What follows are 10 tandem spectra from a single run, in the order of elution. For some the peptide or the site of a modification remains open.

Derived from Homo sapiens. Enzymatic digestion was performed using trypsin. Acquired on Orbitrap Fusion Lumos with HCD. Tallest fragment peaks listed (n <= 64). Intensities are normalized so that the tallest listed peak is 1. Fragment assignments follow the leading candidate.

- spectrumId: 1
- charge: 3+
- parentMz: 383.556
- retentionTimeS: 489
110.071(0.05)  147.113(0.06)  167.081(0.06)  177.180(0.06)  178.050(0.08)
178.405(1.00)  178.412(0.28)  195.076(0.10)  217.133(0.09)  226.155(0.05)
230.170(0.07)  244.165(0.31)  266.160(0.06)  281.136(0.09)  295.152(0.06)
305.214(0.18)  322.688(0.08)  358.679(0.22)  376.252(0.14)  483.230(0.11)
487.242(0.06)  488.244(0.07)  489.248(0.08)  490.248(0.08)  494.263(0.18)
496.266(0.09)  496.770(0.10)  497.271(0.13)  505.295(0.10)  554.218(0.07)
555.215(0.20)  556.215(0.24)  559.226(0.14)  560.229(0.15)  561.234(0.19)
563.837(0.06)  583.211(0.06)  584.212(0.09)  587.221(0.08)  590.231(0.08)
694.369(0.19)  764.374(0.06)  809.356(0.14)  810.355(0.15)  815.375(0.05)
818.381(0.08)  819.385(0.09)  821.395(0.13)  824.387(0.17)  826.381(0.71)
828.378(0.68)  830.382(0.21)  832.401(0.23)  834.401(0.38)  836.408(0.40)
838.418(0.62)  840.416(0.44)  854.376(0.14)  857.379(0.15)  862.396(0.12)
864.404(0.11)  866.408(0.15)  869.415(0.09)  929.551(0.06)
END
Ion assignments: no ion series assigned
Ranked matches: no peptide assigned

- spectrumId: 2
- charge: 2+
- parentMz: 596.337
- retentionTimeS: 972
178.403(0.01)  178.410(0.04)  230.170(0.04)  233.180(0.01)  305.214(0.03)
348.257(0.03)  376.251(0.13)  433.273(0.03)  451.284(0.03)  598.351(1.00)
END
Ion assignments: no ion series assigned
Ranked matches: no confident match

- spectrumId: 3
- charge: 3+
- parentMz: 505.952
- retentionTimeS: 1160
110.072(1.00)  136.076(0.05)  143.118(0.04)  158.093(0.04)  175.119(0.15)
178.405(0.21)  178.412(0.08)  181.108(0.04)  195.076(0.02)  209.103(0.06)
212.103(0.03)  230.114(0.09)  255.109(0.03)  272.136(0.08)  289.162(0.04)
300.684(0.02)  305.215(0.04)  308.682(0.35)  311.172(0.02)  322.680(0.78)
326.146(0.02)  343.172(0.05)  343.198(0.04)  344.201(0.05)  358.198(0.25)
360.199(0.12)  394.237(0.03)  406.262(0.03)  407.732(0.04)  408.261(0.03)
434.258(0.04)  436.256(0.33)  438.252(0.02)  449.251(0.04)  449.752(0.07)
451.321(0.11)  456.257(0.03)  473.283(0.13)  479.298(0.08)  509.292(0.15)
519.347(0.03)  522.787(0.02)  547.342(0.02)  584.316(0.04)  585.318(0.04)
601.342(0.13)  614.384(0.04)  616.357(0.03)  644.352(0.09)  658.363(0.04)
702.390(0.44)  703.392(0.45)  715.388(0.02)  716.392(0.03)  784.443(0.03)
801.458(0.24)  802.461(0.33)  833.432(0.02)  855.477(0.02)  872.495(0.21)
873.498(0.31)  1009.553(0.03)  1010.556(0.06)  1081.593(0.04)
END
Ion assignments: no ion series assigned
Ranked matches: no reliable match

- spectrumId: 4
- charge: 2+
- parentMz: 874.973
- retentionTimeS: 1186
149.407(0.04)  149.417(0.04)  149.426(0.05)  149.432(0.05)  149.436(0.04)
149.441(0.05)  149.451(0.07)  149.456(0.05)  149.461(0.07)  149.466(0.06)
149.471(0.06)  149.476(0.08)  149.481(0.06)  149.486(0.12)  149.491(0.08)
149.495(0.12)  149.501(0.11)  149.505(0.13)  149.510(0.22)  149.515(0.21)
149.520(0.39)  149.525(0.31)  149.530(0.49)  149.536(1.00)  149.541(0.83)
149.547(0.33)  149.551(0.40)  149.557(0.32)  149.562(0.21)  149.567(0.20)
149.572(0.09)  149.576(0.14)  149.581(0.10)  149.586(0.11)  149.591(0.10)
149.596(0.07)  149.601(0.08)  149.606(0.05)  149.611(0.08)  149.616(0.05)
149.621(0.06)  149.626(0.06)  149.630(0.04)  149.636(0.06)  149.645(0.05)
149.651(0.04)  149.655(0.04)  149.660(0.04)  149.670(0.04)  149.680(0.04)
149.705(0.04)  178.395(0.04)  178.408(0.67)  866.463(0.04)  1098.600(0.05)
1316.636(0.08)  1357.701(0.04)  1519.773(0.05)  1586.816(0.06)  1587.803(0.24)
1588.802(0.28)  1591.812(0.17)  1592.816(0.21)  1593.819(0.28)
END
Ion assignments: no ion series assigned
Ranked matches: not identified

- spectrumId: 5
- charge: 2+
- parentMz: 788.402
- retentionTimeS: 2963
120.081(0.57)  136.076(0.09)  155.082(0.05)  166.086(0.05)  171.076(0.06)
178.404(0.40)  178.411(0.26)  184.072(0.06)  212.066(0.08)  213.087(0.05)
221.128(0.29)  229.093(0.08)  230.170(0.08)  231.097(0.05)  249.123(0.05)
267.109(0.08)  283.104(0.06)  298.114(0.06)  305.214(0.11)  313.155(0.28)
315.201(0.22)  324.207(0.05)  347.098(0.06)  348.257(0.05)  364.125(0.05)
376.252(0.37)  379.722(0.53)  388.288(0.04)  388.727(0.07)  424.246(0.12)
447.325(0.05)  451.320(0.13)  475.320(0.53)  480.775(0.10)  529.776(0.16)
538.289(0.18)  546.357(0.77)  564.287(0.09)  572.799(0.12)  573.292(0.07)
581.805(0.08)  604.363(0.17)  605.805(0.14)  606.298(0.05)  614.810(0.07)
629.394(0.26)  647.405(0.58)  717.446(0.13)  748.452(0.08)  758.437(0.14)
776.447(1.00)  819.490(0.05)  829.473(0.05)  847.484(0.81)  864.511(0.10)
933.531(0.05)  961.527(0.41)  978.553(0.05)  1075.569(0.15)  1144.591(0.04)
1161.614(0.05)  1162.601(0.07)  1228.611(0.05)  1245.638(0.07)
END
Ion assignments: no ion series assigned
Ranked matches: no reliable match

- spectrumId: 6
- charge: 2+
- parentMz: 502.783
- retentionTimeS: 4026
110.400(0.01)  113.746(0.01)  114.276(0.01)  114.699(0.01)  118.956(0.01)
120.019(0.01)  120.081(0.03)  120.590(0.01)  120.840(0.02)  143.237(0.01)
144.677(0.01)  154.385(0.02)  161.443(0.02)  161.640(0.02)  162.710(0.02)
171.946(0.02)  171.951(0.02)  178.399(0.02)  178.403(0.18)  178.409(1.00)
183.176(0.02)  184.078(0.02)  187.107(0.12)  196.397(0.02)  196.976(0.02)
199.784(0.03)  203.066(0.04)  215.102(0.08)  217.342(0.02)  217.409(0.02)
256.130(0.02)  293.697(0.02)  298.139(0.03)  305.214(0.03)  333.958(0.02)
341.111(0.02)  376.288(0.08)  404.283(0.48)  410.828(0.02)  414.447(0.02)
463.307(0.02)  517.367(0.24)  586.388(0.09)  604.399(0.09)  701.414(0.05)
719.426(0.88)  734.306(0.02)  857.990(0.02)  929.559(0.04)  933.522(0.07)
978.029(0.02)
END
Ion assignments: no ion series assigned
Ranked matches: not identified

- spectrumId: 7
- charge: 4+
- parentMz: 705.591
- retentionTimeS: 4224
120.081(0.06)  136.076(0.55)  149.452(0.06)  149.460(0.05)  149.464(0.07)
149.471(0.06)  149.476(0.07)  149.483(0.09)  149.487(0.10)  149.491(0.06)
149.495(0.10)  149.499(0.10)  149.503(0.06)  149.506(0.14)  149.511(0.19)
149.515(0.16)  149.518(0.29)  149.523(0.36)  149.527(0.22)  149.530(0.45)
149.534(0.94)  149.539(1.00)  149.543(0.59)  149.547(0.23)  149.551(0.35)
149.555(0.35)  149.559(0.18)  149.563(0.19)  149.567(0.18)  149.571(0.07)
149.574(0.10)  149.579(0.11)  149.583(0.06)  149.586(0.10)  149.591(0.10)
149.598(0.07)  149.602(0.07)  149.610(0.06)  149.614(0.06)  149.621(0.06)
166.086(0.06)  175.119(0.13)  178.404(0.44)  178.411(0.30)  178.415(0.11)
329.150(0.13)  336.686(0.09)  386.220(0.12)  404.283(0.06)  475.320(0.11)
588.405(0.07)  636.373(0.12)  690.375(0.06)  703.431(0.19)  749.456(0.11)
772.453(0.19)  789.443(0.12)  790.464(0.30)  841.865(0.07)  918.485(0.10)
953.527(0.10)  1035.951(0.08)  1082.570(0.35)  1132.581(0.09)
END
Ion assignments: no ion series assigned
Ranked matches: unknown

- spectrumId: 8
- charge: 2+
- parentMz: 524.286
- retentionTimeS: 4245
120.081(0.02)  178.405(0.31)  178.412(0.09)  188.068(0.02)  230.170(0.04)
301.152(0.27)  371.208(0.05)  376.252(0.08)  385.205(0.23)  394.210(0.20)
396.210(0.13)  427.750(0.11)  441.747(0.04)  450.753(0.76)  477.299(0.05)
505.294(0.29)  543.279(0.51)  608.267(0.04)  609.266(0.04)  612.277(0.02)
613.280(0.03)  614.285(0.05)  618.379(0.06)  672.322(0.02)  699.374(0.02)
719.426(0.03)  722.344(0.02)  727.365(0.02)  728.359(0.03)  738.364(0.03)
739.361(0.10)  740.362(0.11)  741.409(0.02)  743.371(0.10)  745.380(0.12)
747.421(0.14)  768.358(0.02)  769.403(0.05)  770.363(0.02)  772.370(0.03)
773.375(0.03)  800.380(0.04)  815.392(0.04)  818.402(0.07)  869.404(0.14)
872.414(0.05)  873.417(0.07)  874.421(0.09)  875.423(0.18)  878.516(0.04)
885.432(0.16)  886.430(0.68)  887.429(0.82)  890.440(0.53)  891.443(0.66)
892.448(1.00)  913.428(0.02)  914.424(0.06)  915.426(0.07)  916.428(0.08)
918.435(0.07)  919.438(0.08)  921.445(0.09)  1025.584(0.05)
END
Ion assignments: no ion series assigned
Ranked matches: no confident match

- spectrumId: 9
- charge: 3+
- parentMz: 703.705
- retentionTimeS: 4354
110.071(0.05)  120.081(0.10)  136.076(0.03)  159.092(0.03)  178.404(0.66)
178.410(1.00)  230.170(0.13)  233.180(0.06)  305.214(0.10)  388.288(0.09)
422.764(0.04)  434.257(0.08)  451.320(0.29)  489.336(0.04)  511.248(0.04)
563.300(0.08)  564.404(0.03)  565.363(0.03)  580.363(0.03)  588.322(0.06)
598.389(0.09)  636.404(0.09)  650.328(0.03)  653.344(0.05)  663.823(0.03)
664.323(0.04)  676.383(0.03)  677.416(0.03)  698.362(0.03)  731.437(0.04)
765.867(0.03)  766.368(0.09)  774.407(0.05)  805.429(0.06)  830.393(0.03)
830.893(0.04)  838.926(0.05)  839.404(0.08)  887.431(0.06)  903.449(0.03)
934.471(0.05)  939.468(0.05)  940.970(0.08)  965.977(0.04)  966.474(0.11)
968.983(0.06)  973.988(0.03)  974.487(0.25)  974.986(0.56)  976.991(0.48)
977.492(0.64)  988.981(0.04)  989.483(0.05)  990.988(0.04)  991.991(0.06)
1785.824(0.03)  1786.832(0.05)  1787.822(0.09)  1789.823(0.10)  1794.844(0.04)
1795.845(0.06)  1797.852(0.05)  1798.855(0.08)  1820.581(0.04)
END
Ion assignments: no ion series assigned
Ranked matches: unidentified

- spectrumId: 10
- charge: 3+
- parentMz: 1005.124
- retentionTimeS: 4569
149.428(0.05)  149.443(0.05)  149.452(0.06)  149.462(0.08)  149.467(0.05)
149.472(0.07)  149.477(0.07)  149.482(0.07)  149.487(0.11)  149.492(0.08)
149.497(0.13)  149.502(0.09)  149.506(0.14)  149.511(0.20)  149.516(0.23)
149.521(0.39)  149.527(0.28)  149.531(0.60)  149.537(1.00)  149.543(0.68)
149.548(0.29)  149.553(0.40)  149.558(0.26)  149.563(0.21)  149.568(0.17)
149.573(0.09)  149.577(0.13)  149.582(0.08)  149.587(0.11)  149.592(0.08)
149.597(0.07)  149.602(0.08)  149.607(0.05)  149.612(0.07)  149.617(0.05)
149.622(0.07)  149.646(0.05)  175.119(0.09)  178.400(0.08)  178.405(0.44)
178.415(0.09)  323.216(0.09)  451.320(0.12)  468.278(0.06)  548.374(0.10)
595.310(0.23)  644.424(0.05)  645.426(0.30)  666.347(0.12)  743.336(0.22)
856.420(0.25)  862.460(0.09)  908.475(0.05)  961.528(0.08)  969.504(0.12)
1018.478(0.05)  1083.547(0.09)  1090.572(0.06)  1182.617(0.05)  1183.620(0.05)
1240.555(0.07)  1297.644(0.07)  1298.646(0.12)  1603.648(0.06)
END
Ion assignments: no ion series assigned
Ranked matches: unassigned